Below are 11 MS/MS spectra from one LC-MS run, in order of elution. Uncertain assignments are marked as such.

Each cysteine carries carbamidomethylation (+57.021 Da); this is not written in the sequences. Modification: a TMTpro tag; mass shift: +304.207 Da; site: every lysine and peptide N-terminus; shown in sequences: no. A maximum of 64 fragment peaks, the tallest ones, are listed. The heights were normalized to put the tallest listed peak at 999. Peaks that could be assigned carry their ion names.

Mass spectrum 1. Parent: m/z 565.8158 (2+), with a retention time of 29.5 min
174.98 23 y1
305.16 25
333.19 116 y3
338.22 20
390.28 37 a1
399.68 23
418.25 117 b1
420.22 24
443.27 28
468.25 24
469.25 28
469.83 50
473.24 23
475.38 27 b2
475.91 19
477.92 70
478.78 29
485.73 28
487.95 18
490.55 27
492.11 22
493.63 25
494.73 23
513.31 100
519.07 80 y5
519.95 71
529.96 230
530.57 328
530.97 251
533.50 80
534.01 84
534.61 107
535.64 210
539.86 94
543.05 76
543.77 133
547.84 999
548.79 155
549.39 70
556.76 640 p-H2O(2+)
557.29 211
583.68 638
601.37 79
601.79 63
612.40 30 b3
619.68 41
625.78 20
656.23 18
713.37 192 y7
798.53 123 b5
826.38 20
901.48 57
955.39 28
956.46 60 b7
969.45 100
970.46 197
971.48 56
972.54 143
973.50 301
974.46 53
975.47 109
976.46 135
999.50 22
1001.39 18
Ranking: {"IGHGESAR": 0.70, "another sequence or form": 0.30}
Observed mass: 1129.617 Da

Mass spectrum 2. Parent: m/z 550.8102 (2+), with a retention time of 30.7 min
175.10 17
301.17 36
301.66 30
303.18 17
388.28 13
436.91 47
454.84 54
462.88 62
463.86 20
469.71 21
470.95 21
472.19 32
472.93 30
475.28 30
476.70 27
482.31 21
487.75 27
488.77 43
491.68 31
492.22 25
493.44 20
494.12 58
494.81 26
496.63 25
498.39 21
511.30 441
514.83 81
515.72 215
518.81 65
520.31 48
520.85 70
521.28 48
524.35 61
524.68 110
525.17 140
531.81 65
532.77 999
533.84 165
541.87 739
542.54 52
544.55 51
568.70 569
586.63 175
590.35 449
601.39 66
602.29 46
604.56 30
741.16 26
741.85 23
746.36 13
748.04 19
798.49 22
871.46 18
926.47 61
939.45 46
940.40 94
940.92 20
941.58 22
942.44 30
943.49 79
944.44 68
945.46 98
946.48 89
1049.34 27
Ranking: unknown
Observed mass: 1099.606 Da

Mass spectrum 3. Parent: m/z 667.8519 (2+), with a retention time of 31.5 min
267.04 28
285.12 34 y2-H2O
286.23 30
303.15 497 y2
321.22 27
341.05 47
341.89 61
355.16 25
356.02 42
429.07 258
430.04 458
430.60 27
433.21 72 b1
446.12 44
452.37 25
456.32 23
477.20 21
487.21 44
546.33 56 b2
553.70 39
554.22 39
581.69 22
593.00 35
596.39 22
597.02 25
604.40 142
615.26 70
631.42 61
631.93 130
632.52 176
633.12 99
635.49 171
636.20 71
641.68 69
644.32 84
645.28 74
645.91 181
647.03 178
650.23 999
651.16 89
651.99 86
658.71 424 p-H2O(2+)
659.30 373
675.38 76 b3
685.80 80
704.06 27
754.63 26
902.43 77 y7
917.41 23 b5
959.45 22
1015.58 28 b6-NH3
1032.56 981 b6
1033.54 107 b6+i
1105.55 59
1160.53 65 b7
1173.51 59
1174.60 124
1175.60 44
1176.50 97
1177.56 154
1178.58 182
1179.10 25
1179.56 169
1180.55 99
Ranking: {"QIEQNDQR": 0.90}
Monoisotopic mass: 1333.6911 Da; Protein match: Oxidoreductase (KY5_5639c, A0A291QGL2); Location: 206-213; Observed mass: 1333.689 Da; Order not shown by the fragments: Q4-N5

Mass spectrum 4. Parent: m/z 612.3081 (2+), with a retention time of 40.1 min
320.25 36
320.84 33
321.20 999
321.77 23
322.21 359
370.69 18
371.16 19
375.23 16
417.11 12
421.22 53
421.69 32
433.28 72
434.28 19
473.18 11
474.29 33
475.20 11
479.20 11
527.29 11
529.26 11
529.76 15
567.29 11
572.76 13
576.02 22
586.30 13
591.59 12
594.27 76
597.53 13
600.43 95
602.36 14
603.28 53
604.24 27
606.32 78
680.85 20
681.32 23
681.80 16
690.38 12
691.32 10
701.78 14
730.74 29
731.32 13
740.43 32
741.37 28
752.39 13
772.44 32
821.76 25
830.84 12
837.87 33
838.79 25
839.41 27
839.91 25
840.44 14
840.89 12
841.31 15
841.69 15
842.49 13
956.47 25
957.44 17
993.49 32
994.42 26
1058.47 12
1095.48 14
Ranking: unidentified
Observed mass: 1222.602 Da

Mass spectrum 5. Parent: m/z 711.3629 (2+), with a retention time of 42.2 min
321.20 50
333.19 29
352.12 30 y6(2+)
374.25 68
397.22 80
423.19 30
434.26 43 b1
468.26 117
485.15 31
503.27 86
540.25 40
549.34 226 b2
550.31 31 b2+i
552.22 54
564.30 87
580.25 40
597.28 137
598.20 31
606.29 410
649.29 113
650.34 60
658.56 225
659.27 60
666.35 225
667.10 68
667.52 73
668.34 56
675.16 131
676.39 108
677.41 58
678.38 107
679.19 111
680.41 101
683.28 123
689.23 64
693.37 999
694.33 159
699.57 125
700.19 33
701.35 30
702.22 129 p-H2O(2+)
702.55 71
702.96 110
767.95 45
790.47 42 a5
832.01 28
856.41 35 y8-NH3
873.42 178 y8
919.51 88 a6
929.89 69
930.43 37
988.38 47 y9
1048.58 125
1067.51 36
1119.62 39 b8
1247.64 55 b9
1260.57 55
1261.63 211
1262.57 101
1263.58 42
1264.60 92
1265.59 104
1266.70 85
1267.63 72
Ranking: {"EDLGVEGDQR": 0.50, "another sequence or form": 0.50}
Observed mass: 1420.711 Da

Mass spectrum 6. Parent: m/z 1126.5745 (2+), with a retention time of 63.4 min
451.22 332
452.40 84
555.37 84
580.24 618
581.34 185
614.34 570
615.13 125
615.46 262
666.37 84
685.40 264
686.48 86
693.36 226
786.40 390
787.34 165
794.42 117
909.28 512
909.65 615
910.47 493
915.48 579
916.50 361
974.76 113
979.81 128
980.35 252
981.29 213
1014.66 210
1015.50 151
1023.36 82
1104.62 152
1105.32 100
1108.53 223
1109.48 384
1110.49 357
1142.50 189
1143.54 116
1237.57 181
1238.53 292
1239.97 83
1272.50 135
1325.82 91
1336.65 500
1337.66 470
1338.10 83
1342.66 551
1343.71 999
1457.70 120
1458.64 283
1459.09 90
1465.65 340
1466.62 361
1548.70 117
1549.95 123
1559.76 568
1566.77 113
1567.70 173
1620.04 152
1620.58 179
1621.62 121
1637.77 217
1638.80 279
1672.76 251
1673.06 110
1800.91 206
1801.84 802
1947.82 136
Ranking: not identified
Observed mass: 2251.134 Da

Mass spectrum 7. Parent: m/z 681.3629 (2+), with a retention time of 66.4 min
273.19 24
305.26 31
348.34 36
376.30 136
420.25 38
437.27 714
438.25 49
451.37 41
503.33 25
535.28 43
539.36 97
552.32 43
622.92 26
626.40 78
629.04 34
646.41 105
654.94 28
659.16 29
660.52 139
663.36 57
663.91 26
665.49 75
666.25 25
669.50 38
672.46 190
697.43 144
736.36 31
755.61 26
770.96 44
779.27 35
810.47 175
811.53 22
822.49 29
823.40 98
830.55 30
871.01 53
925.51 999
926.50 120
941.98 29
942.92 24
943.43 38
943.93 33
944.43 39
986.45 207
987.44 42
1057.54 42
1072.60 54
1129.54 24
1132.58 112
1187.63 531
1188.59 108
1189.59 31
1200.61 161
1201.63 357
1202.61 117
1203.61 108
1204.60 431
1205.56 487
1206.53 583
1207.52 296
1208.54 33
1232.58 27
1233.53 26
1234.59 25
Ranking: unknown
Observed mass: 1360.711 Da

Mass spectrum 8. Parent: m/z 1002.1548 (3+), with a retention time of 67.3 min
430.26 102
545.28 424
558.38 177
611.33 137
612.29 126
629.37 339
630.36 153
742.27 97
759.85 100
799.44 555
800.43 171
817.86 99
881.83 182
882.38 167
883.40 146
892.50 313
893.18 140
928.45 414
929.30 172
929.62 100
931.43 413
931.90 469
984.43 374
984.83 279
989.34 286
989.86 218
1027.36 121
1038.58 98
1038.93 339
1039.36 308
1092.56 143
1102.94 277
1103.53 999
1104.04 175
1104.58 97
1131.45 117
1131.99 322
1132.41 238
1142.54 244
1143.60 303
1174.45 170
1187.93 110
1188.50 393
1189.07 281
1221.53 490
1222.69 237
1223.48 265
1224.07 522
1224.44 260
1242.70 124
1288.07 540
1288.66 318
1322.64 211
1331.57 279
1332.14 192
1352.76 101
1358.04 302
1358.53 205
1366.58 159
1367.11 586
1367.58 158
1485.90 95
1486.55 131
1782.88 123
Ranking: unknown
Observed mass: 3003.443 Da

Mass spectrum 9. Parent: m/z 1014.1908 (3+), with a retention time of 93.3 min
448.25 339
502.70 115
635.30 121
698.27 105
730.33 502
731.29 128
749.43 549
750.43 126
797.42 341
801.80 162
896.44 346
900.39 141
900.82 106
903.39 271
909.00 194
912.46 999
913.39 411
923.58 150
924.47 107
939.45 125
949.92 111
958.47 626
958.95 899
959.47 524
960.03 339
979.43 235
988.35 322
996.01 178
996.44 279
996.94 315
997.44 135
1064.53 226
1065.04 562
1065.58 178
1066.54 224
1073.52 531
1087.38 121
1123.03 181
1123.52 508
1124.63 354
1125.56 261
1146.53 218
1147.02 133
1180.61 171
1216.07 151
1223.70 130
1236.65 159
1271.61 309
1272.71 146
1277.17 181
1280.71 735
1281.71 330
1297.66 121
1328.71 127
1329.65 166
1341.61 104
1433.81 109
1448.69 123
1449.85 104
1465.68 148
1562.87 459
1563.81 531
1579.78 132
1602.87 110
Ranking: unknown
Observed mass: 3039.551 Da

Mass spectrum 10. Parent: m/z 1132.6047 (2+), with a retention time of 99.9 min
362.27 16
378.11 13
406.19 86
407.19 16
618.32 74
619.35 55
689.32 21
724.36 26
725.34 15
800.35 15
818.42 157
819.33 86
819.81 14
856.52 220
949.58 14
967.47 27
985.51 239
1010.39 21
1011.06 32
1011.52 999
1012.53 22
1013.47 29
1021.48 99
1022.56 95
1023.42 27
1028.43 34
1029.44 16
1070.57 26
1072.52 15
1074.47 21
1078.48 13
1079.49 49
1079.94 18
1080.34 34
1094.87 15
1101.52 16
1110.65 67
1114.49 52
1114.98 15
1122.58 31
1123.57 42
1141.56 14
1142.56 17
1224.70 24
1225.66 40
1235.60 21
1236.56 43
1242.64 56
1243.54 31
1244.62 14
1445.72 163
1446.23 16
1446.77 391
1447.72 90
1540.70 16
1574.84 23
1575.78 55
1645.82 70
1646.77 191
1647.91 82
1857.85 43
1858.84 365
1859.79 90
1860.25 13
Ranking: none found
Observed mass: 2263.195 Da

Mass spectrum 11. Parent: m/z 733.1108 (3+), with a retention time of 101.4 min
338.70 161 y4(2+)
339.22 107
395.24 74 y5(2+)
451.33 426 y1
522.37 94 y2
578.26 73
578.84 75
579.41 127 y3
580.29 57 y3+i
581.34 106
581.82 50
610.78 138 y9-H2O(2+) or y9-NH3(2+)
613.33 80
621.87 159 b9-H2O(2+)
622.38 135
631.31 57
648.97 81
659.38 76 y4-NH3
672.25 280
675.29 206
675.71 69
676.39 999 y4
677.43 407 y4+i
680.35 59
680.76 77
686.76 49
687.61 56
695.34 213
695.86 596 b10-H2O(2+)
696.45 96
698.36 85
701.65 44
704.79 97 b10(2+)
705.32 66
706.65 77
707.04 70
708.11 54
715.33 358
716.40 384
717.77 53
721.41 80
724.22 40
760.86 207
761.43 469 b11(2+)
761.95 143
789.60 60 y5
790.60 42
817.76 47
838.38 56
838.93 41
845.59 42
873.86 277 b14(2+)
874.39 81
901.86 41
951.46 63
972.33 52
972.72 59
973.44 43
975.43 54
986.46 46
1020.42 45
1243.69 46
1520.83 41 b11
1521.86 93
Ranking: {"VILDDVTLSFLPGAK picked at isotope +1": 0.85, "another sequence or form": 0.15}
Monoisotopic mass: 2195.3063 Da; Observed mass: 2196.311 Da (M+1 peak); Order not shown by the fragments: V1-F10

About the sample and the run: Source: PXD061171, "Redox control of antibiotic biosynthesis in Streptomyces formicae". Organism of origin: Streptomyces formicae. The peptides result from digestion with trypsin. Instrument: Orbitrap Eclipse (fragmentation by CID). Low-resolution MS/MS; allow 0.5 m/z on fragment masses.